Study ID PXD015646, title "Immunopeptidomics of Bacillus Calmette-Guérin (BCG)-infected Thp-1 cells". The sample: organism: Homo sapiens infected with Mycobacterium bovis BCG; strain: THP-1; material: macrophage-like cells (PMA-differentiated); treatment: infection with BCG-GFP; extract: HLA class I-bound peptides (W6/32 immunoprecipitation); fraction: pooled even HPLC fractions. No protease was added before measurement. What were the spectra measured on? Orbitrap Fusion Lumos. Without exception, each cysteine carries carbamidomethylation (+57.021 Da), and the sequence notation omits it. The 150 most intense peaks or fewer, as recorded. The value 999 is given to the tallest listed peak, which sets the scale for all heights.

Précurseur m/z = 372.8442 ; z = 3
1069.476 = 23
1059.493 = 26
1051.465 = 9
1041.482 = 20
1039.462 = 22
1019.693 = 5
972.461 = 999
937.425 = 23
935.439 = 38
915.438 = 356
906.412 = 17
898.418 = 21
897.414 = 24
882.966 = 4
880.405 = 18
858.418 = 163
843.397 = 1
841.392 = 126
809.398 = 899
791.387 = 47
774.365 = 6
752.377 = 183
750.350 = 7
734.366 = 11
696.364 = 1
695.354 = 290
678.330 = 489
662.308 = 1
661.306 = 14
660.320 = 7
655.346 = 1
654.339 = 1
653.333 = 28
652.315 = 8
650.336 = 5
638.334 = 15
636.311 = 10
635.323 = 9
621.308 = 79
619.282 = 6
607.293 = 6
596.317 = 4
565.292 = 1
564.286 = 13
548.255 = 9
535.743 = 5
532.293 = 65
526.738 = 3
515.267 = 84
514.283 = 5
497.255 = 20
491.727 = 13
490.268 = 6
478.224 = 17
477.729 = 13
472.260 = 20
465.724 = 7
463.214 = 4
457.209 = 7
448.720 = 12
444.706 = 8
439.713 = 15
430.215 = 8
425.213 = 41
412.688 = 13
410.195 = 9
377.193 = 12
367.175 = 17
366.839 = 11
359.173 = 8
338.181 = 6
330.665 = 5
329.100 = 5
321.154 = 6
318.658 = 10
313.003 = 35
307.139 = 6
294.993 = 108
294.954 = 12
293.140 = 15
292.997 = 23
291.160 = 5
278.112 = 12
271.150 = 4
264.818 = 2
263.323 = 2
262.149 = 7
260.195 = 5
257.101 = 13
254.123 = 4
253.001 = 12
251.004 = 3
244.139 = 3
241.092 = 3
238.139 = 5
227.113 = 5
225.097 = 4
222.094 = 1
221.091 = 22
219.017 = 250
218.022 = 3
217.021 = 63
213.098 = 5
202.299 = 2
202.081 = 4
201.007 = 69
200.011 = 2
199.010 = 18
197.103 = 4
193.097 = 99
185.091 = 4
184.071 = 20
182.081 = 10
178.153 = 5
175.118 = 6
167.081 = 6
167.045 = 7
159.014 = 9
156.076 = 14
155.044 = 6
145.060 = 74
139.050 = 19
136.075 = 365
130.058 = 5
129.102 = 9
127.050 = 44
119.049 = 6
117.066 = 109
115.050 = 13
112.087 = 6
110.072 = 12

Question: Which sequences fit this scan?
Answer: GSGGYGGRSRY - 0.99

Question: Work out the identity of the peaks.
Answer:
182.081 → y1 +Y
338.181 → y2 +R
425.213 → y3 +S
291.160 → y4++ +R
638.334 → y5 +G
695.354 → y6 +G
858.418 → y7 +Y
915.438 → y8 +G
972.461 → y9 +G
1059.493 → y10 +S
145.060 → b2 +GS
202.081 → b3 +G
935.439 → b10
321.154 → y2-NH3
564.286 → y4-NH3
621.308 → y5-NH3
678.330 → y6-NH3
841.392 → y7-NH3
477.729 → y9-H2O++
478.224 → y9-NH3++
1041.482 → y10-H2O
127.050 → b2-H2O
184.071 → b3-H2O
241.092 → b4-H2O
117.066 → a2
366.839 → precursor-H2O+++
115.050 → internal-GG
193.097 → internal-GY-CO
221.091 → internal-GY
244.139 → internal-RS
271.150 → internal-GGR
278.112 → internal-GGY
112.087 → immonium R-NH3
136.075 → immonium Y
222.094 → internal-GY isotope
565.292 → y4-NH3 isotope

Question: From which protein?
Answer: Heterogeneous nuclear ribonucleoproteins A2/B1 (HNRNPA2B1, P22626, Homo sapiens), residues 343 to 353.

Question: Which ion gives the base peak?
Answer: Ion: y9. m/z: 972.461. Corresponds to the last 9 residues (GGYGGRSRY), charge 1+.

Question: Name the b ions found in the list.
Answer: b2, b3 and b10.